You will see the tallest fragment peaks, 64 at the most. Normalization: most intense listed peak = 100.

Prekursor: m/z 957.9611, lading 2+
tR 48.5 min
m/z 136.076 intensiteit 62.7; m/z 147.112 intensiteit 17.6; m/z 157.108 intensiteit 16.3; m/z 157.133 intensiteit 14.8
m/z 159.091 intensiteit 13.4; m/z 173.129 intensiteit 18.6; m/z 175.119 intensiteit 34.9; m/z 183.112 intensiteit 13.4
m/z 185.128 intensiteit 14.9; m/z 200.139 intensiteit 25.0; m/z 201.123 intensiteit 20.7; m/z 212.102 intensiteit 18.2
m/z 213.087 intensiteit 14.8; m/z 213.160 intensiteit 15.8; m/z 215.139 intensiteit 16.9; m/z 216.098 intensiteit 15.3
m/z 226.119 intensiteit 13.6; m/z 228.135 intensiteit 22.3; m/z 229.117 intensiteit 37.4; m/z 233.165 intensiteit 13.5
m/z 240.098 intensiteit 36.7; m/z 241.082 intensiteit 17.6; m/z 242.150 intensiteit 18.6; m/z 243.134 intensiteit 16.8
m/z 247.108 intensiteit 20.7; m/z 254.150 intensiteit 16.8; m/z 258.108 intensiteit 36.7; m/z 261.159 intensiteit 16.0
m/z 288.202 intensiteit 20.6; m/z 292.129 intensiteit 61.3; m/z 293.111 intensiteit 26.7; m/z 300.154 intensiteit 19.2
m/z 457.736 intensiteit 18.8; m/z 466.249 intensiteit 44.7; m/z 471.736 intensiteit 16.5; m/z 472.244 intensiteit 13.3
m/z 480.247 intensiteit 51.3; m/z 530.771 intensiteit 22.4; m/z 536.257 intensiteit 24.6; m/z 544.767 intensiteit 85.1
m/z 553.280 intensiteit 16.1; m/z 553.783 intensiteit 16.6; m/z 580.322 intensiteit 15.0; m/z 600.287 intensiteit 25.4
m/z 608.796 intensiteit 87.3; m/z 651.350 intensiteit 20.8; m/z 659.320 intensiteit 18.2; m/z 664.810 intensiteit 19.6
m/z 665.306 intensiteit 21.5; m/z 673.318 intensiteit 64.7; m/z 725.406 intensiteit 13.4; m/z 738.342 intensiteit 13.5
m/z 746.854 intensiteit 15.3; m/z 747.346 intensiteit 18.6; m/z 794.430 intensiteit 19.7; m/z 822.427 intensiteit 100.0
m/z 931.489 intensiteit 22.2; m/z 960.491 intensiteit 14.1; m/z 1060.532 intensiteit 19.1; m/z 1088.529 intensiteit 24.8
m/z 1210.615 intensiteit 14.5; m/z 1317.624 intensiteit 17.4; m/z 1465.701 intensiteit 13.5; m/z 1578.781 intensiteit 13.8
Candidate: RFYLAGNHEQEFLQY
Match probability: 99%
Not ruled out: n/a
Modified residues: none | Formula: C89H123N23O25 | Intensity explained: 56% | Cleavages seen: 7 of 14 | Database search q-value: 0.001 | Cleavage: one end was not made by the enzyme | Order not shown by the fragments: R1-L4, A5-N7, L13-Y15
Identified fragments: 136.076 (imm. Y) | 157.133 (int(LA-CO)) | 185.128 (int(LA)) | 233.165 (int(FL-CO)) | 240.098 (int(EQ-H2O)) | 242.150 (int(LQ)) | 258.108 (int(EQ)) | 261.159 (int(FL)) | 292.129 (y2-H2O) | 293.111 (y2-NH3) | 471.736 (b8-NH3++) | 480.247 (b8++) | 536.257 (b9-NH3++) | 544.767 (b9++) | 580.322 (b4) | 600.287 (b10-NH3++) | 608.796 (b10++) | 664.810 (b11-NH3++) | 665.306 (b11-NH3++ iso1) | 673.318 (b11++) | 738.342 (b12-NH3++) | 746.854 (b12++) | 794.430 (a7) | 822.427 (b7) | 1060.532 (a9) | 1088.529 (b9)

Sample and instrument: Cleavage enzyme: trypsin. The method of fragmentation was HCD.